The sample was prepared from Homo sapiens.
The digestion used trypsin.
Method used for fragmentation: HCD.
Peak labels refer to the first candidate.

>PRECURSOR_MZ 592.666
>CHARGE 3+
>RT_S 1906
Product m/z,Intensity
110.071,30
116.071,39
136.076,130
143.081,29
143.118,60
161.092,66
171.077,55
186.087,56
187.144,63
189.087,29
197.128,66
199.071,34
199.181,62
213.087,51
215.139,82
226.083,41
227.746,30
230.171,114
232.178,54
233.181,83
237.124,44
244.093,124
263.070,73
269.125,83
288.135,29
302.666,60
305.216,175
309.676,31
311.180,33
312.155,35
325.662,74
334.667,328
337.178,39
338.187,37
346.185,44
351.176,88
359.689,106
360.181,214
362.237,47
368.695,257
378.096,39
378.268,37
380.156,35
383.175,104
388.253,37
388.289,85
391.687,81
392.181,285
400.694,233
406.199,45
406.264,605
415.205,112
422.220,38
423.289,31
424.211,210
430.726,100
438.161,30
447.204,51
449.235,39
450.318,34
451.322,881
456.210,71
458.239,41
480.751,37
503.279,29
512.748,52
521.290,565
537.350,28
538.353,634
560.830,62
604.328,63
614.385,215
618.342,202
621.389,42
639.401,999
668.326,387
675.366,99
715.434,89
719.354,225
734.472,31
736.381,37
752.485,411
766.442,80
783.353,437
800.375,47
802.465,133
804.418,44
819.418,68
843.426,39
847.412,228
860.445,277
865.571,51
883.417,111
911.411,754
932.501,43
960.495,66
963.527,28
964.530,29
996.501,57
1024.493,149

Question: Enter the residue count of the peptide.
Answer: Number of residues: 10.

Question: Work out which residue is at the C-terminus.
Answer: Lysine, i.e. K.

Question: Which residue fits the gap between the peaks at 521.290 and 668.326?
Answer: The two peaks differ by 147.036; this matches methionine (M) with oxidation, residue mass 147.035.

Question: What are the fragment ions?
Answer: 451.322 -> y1 +K[TMTpro], 538.353 -> y2 +S, 639.401 -> y3 +T, 752.485 -> y4 +I, 865.571 -> y5 +I, 406.264 -> b1 +[TMTpro]-T, 521.290 -> b2 +D, 668.326 -> b3 +M[Oxidation], 783.353 -> b4 +D, 911.411 -> b5 +Q, 1024.493 -> b6 +I, 621.389 -> y3-H2O, 734.472 -> y4-H2O, 503.279 -> b2-H2O, 604.328 -> b3-CH4SO, 719.354 -> b4-CH4SO, 847.412 -> b5-CH4SO, 960.495 -> b6-CH4SO, 378.268 -> a1, 883.417 -> a5, 996.501 -> a6, 161.092 -> int(TS-CO), 171.077 -> int(TS-H2O), 187.144 -> int(IT-CO), 189.087 -> int(TS), 197.128 -> int(IT-H2O), 215.139 -> int(IT), 244.093 -> int(DQ), 263.070 -> int(DM[Oxidation]), 378.096 -> int(DM[Oxidation]D), 305.216 -> cleaved tag

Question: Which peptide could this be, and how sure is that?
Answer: [TMTpro]-TDM[Oxidation]DQIITSK[TMTpro], 0.90

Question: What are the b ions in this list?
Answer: b1, b2, b3, b4, b5 and b6.

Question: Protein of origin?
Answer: Protein Niban 2 (NIBAN2, Q96TA1), residues 307 to 316.

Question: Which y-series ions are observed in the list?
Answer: y1, y2, y3, y4 and y5.